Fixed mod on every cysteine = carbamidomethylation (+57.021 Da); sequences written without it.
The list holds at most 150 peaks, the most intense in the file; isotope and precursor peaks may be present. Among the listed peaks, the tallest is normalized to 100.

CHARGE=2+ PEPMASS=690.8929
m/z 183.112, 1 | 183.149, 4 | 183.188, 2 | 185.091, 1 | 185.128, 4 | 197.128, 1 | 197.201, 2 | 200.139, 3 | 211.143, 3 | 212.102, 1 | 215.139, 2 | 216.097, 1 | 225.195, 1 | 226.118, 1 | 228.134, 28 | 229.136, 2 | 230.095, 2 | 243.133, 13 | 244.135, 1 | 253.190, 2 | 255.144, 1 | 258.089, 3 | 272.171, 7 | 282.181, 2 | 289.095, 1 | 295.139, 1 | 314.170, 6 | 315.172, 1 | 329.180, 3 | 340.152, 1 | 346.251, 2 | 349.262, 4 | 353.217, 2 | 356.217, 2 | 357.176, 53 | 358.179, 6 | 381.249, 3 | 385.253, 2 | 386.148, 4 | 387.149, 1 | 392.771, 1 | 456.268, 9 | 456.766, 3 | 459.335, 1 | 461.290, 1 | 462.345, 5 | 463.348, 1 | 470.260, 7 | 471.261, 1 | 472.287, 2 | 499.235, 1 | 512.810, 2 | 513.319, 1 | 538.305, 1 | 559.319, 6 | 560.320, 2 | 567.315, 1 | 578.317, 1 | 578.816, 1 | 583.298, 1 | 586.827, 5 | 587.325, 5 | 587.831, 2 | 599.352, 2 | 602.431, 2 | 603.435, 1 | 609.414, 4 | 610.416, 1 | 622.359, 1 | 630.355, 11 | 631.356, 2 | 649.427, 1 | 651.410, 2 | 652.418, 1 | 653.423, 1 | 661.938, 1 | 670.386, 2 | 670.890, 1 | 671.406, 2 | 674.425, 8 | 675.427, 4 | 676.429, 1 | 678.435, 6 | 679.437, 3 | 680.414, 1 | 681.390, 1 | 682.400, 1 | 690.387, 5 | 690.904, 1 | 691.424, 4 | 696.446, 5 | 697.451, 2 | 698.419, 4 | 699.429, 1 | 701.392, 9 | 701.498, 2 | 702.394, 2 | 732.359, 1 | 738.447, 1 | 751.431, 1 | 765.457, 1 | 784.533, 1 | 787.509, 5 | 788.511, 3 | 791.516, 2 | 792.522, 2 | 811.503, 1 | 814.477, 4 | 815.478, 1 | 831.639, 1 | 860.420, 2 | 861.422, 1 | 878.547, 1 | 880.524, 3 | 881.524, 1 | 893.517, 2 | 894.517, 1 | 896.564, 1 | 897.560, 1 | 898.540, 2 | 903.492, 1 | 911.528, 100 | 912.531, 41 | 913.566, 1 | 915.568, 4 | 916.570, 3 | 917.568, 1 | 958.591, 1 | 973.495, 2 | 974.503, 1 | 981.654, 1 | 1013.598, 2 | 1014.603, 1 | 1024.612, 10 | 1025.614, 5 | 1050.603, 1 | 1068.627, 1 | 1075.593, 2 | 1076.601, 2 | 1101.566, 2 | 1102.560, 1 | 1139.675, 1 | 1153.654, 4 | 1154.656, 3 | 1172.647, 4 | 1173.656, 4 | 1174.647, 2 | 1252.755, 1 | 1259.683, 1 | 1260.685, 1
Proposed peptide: (+43.01)-ALELPLAASSIPR
Conf.: near certain, 99%
Could also be: none
Modifications: carbamylation on the N-terminus | Elemental formula: C61H105N17O19 | Mass error: -4.4 ppm | Share of listed intensity explained: 64% | Protein: Microtubule-associated protein 1S (MAP1S, Q66K74) | Location: 623-635 | Taxon: Homo sapiens
Annotated peaks:
y2 272.171
y3 385.253
y4 472.287
y5 559.319
y6 630.355
y7 701.392
y8 814.477
y9 911.528
y9++ 456.268
y10 1024.612
y10++ 512.810
y11 1153.654
b2 228.134
b3 357.176
b4 470.260
b5 567.315
b7 751.431
y2-NH3 255.144
y9-H2O 893.517
a2 200.139
a3 329.180
internal LP-CO 183.149
internal LA 185.128
internal LP 211.143
internal LE-CO 215.139
internal LE 243.133
internal PLA 282.181
internal PLAA 353.217
internal LEL 356.217
b2 isotope 229.136
internal LE isotope 244.135
b3 isotope 358.179
y9++ isotope 456.766
b4 isotope 471.261
y5 isotope 560.320
y6 isotope 631.356
y7 isotope 702.394
y8 isotope 815.478
y9-H2O isotope 894.517
y9 isotope 912.531
y10 isotope 1025.614
y11 isotope 1154.656

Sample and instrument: Taxon: Homo sapiens. Enzymatic digestion was performed using trypsin. How were the ions fragmented? By HCD.